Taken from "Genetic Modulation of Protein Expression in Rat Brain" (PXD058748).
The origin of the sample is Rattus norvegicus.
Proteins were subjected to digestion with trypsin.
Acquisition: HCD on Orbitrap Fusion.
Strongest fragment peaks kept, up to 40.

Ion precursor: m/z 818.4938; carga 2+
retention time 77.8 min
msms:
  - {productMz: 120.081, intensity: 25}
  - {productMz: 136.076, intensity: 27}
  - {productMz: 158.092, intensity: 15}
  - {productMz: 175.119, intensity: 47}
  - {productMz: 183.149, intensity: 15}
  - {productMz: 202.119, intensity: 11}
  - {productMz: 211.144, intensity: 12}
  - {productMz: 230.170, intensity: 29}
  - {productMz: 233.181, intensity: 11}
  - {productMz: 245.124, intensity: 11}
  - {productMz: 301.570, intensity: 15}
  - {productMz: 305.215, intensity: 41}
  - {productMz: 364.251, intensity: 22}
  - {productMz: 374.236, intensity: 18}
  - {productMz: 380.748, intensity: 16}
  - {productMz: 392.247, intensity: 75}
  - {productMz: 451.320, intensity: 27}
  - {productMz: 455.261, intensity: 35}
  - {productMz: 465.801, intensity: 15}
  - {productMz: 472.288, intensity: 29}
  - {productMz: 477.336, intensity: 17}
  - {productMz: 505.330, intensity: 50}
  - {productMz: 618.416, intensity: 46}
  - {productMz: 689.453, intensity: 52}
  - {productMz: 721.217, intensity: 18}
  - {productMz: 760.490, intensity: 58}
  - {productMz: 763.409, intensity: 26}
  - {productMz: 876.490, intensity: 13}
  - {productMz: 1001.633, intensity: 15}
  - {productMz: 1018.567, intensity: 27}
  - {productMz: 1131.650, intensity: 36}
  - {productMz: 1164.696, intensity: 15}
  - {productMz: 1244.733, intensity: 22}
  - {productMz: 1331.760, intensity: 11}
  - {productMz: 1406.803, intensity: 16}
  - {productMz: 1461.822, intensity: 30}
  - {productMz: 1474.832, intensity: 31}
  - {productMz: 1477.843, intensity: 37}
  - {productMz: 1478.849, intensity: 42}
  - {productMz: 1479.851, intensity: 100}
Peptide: (+304.21)-SILAAIGAYPLSR, 0.99
PTMs: a TMTpro tag on the N-terminus | Theoretical neutral mass: 1634.9680 Da | Explained intensity: 61% | Bond coverage: 9 of 12 | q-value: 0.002 | Measured neutral mass: 1634.973 Da
Assigned peaks: [(136.076, "Imm-Y"), (158.092, "y(1)-NH3"), (175.119, "y(1)"), (183.149, "internal PL-CO"), (211.144, "internal PL"), (245.124, "y(2)-NH3"), (305.215, "intact tag"), (364.251, "a(1)"), (392.247, "b(1)"), (455.261, "y(4)-NH3"), (472.288, "y(4)"), (477.336, "a(2)"), (505.330, "b(2)"), (618.416, "b(3)"), (689.453, "b(4)"), (760.490, "b(5)"), (763.409, "y(7)"), (876.490, "y(8)"), (1001.633, "b(8)"), (1018.567, "y(10)"), (1131.650, "y(11)"), (1164.696, "b(9)"), (1244.733, "y(12)")]